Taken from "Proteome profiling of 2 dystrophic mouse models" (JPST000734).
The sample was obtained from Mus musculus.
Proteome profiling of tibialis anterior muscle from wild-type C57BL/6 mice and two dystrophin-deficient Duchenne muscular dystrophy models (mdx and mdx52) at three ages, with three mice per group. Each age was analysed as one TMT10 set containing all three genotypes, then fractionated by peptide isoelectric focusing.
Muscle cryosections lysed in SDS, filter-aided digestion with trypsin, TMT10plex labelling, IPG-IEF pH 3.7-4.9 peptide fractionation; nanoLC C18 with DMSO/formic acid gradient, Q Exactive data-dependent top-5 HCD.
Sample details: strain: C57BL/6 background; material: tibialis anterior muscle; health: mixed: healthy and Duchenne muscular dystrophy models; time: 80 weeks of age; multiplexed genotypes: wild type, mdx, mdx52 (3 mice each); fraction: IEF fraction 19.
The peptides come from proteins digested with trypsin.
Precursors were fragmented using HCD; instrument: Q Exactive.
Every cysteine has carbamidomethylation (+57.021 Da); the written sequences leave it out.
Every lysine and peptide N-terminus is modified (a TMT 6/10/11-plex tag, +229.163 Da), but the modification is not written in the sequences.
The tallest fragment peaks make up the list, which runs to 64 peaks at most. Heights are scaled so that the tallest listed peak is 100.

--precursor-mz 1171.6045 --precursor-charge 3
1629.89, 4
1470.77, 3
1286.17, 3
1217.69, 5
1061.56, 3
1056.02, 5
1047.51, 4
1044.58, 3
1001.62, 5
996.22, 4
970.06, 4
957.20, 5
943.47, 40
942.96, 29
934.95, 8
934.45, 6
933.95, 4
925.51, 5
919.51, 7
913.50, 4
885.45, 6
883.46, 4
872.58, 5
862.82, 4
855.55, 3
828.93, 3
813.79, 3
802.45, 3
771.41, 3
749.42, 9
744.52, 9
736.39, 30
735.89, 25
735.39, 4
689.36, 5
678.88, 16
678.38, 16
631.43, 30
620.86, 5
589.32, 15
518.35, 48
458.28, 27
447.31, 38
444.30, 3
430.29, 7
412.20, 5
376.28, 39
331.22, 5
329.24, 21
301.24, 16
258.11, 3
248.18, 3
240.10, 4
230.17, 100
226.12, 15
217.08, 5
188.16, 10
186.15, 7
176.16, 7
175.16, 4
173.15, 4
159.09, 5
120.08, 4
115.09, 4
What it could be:
  VEMFFKDDANNDPQWSEEQLIAAK, 0.99
Mods: only the fixed ones
Error: +0.4 ppm
Bond coverage: 19 of 23
Source protein: Bifunctional phosphoribosylaminoimidazole carboxylase/phosphoribosylaminoimidazole succinocarboxamide synthetase (Paics, Q9DCL9)
Species: Mus musculus
Measured neutral mass: 3511.792 Da
Residues whose order the peaks leave open: P13-W15, S16-E17
What each peak is:
mz,ion
120.08,imm. F
159.09,imm. W
217.08,internal-SE
226.12,internal-PQ
230.17,intact tag
240.10,internal-EQ-H2O
258.11,internal-EQ
301.24,a1
329.24,b1
376.28,y1
412.20,internal-PQW
430.29,a2
447.31,y2
458.28,b2
518.35,y3
589.32,b3
620.86,b6^2+
631.43,y4
678.38,b7^2+
678.88,b7^2+ isotope
735.39,internal-FKDD
735.89,b8^2+
736.39,b4
744.52,y5
771.41,b9^2+
855.55,y6-NH3
872.58,y6
883.46,b5
885.45,b11^2+
933.95,b12-H2O^2+
934.45,b12-NH3^2+
934.95,b12-NH3^2+ isotope
942.96,b12^2+
943.47,b12^2+ isotope
1001.62,y7
1217.69,y9
1470.77,b8